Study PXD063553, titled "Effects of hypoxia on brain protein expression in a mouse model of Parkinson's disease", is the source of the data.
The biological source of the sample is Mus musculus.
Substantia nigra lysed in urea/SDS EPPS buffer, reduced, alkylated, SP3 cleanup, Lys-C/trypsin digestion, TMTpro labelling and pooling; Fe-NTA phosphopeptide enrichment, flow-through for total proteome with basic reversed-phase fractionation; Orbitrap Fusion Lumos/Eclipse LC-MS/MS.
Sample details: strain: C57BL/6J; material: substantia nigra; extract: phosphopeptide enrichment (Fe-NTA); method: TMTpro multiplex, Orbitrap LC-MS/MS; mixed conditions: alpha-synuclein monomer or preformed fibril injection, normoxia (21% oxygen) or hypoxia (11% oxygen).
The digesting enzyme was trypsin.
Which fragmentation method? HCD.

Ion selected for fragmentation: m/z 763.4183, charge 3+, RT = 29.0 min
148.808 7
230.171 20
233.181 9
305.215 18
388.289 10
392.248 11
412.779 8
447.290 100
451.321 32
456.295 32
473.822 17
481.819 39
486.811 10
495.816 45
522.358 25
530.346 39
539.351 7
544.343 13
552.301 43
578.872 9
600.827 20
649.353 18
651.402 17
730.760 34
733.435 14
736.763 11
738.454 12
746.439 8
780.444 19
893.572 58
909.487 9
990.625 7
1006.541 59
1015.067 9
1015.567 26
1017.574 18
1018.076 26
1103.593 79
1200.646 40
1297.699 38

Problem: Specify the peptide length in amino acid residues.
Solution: Length: 12 residues.

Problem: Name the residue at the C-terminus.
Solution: It is lysine (K).

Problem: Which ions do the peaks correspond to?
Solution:
m/z 447.290: b3-H3PO4(2+)
m/z 1103.593: y7
m/z 1006.541: y6
m/z 893.572: b3-H3PO4
m/z 495.816: b4-H3PO4(2+)
m/z 552.301: y7(2+)
m/z 1200.646: y8
m/z 1297.699: y9
m/z 730.760: precursor-H3PO4(3+)
m/z 451.321: y1
m/z 522.358: y2
m/z 600.827: y8(2+)
m/z 780.444: y4
m/z 649.353: y9(2+)
m/z 305.215: intact tag
m/z 651.402: y3
m/z 544.343: b5-H3PO4(2+)
m/z 392.248: b1
m/z 909.487: y5
m/z 412.779: b2(2+)
m/z 990.625: b4-H3PO4

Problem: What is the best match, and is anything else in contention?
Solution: [TMTpro]-SK[TMTpro]S[Phospho]PPPPEEEAK[TMTpro]
Est. probability: 0.99